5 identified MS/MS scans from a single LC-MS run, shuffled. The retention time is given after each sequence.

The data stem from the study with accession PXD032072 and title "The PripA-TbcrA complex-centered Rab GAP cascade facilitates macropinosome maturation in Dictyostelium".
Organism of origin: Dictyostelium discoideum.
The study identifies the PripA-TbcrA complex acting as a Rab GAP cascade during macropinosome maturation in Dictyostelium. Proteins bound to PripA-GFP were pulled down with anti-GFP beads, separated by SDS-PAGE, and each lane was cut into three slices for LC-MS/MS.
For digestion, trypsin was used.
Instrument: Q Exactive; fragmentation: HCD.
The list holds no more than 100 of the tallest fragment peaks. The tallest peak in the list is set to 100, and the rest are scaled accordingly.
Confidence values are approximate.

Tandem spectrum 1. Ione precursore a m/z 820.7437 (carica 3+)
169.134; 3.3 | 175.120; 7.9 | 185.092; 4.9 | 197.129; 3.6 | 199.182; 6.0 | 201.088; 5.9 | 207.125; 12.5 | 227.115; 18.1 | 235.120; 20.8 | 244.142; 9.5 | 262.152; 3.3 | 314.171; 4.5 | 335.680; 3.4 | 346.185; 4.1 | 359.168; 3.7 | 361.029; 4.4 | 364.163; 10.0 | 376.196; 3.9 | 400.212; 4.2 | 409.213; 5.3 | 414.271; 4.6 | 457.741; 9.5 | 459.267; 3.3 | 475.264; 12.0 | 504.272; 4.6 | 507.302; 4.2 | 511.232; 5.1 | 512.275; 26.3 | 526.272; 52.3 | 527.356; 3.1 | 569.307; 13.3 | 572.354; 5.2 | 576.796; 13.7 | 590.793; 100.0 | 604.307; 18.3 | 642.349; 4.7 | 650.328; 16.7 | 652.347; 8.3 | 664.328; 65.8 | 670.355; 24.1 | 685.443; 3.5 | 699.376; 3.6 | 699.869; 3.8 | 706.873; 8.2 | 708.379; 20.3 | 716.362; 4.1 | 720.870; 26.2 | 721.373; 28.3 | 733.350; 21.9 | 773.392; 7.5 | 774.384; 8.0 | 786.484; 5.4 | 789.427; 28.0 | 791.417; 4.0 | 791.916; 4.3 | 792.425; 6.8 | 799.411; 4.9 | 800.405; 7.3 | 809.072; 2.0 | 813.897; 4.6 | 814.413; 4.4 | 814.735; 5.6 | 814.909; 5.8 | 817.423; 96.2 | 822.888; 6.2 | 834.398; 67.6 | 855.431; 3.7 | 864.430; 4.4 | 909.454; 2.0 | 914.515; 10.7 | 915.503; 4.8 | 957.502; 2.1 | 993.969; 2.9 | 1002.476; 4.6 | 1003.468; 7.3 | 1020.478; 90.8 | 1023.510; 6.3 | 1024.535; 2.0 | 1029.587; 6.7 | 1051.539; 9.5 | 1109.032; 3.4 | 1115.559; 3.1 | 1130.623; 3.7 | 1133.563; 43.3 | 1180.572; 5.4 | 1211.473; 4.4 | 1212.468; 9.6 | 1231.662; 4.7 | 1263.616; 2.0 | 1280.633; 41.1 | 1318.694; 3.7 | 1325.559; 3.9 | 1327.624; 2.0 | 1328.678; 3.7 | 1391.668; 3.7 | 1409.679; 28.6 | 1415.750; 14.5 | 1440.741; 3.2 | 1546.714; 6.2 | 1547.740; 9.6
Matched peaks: internal PV-CO (169.134); y1+ (175.120); internal PV (197.129); internal PH-CO (207.125); b2-NH3+ (227.115); internal PH (235.120); b2+ (244.142); y2+ (262.152); b6++ (335.680); y3-NH3+ (359.168); internal PHE (364.163); y3+ (376.196); b7-H2O++ (400.212); b7++ (409.213); b8++ (457.741); y4+ (475.264); internal FPHE (511.232); b9++ (526.272); b5+ (569.307); b10++ (590.793); y5+ (604.307); b6-H2O+ (652.347); b11++ (664.328); b6+ (670.355); b12++ (720.870); b12++ M+1 (721.373); y6+ (733.350); a7+ (789.427); b7-H2O+ (799.411); parent-H2O+++ (814.735); b7+ (817.423); y7+ (834.398); b14-H2O++ (855.431); b14++ (864.430); y8-H2O+ (1002.476); y8+ (1020.478); b9+ (1051.539); y18++ (1109.032); y9-H2O+ (1115.559); y9+ (1133.563); b10+ (1180.572); y10-NH3+ (1263.616); y10+ (1280.633); y11-H2O+ (1391.668); y11+ (1409.679); b12+ (1440.741)
Peptide: SRPVETFPHEFLWTEEVNSR (99%)
RT (min): 48.7

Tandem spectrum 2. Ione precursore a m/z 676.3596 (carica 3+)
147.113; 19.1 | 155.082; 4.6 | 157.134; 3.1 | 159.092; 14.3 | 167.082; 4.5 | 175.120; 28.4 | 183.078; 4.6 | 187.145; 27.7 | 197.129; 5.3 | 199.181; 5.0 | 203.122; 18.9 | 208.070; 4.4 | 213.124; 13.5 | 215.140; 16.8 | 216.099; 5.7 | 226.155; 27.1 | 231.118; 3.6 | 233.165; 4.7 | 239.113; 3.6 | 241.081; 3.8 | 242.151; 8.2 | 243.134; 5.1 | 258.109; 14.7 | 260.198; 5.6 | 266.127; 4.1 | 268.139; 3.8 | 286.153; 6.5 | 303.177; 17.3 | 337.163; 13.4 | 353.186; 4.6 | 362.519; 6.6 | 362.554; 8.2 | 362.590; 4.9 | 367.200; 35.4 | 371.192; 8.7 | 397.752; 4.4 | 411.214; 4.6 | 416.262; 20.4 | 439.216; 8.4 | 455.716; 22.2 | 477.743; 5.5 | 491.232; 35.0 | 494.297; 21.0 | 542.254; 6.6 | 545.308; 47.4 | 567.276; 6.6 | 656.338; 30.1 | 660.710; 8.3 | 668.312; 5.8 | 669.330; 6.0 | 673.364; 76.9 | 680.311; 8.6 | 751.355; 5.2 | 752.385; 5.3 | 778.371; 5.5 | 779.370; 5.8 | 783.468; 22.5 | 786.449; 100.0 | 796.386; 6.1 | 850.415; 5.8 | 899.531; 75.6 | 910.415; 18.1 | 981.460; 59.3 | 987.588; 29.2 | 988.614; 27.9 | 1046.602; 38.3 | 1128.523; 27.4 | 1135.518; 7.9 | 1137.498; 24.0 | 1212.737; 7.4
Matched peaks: y1+ (175.120); a2+ (203.122); internal EI-CO (215.140); b2+ (231.118); internal LQ (242.151); internal EI (243.134); internal QE (258.109); internal HQ (266.127); y2-NH3+ (286.153); y2+ (303.177); internal AHQ (337.163); internal LQE (371.192); y3+ (416.262); b4+ (439.216); b8++ (455.716); b9++ (491.232); y4+ (545.308); b5+ (567.276); y5-NH3+ (656.338); b6+ (668.312); b12-NH3++ (669.330); y5+ (673.364); b7-H2O+ (778.371); y6+ (786.449); b7+ (796.386); y7+ (899.531); b8+ (910.415); b9+ (981.460); y8+ (1046.602); b10+ (1128.523)
Peptide: MVAHQTQNAFLLQEIQR (99%)
RT (min): 43.1

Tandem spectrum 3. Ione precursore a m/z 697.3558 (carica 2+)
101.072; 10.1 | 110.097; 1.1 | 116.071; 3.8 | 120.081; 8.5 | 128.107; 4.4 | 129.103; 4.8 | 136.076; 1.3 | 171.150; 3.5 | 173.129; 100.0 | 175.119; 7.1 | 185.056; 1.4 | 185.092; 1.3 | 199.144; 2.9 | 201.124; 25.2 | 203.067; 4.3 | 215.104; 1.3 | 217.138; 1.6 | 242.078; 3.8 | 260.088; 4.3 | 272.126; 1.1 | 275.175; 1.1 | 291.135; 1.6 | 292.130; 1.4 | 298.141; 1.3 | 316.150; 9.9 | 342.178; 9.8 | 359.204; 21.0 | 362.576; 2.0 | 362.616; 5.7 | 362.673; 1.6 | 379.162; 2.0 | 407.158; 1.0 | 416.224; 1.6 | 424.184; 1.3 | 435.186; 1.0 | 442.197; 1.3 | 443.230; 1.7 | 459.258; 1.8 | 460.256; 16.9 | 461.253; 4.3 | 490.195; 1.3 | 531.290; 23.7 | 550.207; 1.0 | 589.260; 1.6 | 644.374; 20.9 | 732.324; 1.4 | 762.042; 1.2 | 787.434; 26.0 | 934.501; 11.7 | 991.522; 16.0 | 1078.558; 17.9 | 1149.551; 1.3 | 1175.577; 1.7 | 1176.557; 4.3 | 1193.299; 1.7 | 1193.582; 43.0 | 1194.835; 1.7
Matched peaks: F immonium (120.081); a2+ (173.129); y1+ (175.119); internal DS-H2O (185.056); internal PS (185.092); b2+ (201.124); internal DS (203.067); internal VD (215.104); internal DSG-H2O (242.078); internal DSG (260.088); internal FE(+14.02) (291.135); internal SGF (292.130); b3-H2O+ (298.141); b3+ (316.150); y3-NH3+ (342.178); y3+ (359.204); internal DSGF (407.158); internal SGFE(+14.02) (435.186); b5-H2O+ (442.197); y4-NH3+ (443.230); y4+ (460.256); y5+ (531.290); b6-H2O+ (589.260); y6+ (644.374); b7-H2O+ (732.324); y7+ (787.434); y8+ (934.501); y9+ (991.522); y10+ (1078.558); y11-H2O+ (1175.577); y11-NH3+ (1176.557); y11+ (1193.582)
Peptide: TVDSGFE(+14.02)LATPSR (90%)
RT (min): 42.7

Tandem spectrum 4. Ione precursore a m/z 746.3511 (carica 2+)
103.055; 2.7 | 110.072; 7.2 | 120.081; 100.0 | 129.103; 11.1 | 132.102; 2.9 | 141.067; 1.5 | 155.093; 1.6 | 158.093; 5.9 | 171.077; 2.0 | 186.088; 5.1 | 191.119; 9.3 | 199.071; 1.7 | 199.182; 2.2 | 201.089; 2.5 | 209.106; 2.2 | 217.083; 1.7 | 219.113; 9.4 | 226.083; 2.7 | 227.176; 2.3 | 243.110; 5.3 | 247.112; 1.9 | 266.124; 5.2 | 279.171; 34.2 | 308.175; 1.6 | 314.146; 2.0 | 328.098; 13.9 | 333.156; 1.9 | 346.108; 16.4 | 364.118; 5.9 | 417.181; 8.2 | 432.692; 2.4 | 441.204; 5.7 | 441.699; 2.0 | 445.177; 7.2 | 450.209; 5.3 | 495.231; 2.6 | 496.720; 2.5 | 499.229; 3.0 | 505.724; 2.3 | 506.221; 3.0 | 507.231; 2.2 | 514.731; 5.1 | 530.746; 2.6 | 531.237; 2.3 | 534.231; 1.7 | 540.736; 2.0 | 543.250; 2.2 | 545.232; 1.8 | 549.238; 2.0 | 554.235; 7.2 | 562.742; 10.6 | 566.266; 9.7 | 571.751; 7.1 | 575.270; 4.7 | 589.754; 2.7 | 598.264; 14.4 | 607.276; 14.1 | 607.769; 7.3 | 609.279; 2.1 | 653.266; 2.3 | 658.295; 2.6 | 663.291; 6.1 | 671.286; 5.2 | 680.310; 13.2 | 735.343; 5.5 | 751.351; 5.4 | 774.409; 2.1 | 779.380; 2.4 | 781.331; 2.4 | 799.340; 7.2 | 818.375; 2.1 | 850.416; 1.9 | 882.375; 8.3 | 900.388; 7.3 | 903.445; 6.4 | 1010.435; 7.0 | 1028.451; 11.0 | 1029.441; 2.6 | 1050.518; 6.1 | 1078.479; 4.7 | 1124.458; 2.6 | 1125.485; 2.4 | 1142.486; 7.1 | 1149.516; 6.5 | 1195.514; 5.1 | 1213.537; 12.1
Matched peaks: H immonium (110.072); F immonium (120.081); y1+ (132.102); internal NA-CO (158.093); internal NA (186.088); internal AF-CO (191.119); b2-H2O+ (199.071); internal AH (209.106); b2+ (217.083); internal AF (219.113); internal QN (243.110); internal M(+15.99)V (247.112); internal HQ (266.124); y2+ (279.171); internal VAH (308.175); internal QNA (314.146); internal NAF (333.156); b3-H2O+ (346.108); b3+ (364.118); b8-H2O++ (441.699); b4-H2O+ (445.177); internal HQTQ (495.231); b9-H2O++ (505.724); b9-NH3++ (506.221); b9++ (514.731); b5+ (534.231); b10-H2O++ (562.742); b10++ (571.751); b11-H2O++ (598.264); b11++ (607.276); b6-H2O+ (653.266); b6+ (671.286); b7-CH4SO+ (735.343); b7-H2O+ (781.331); b7+ (799.340); b8-H2O+ (882.375); b8+ (900.388); b9-H2O+ (1010.435); b9+ (1028.451); b10-NH3+ (1125.485); b10+ (1142.486); b11-H2O+ (1195.514); b11+ (1213.537)
Peptide: ESM(+15.99)VAHQTQNAFL (99%)
RT (min): 33.6

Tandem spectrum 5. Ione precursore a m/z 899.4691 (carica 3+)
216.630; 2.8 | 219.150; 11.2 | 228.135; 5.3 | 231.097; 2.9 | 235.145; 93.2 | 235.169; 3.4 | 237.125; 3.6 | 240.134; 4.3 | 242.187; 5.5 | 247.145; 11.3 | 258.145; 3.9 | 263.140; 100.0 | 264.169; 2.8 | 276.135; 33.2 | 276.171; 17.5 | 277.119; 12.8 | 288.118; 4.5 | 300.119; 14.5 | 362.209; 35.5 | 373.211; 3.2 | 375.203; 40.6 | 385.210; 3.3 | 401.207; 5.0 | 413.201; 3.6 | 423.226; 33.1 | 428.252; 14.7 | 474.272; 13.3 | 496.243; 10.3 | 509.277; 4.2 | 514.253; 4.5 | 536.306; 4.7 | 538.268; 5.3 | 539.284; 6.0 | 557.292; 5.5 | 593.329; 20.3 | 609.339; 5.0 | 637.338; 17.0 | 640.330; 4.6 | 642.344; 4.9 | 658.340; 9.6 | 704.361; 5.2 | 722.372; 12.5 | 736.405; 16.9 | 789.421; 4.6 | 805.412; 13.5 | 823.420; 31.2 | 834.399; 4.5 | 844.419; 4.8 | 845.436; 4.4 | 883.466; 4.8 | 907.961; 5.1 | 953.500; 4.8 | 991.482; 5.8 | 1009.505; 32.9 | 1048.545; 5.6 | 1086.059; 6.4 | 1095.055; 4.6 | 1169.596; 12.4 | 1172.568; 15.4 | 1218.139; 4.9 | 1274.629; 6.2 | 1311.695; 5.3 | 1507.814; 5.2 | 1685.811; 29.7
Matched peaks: internal VF-CO (219.150); internal QV (228.135); internal TE (231.097); a2+ (235.145); internal KE-H2O (240.134); internal LK (242.187); internal VF (247.145); internal KE (258.145); b2+ (263.140); internal FQ (276.135); internal FK (276.171); y2-H2O+ (277.119); internal TEG (288.118); internal PSD (300.119); b3+ (362.209); internal VFQ (375.203); internal TEGL (401.207); internal PSDL (413.201); y3+ (423.226); internal EGLK (428.252); internal VFQV (474.272); y8-H2O++ (496.243); b4+ (509.277); internal PSDLT (514.253); y4+ (536.306); internal YVFQ (538.268); y5+ (593.329); a5+ (609.339); b5+ (637.338); y6-H2O+ (704.361); y6+ (722.372); b6+ (736.405); y7-H2O+ (805.412); y7+ (823.420); y14-H2O++ (834.399); b7+ (883.466); y8-H2O+ (991.482); y8+ (1009.505); y9+ (1172.568); y14+ (1685.811)
Peptide: VYVFQVFKPSDLTYWTEGLKEF (99%)
RT (min): 81.9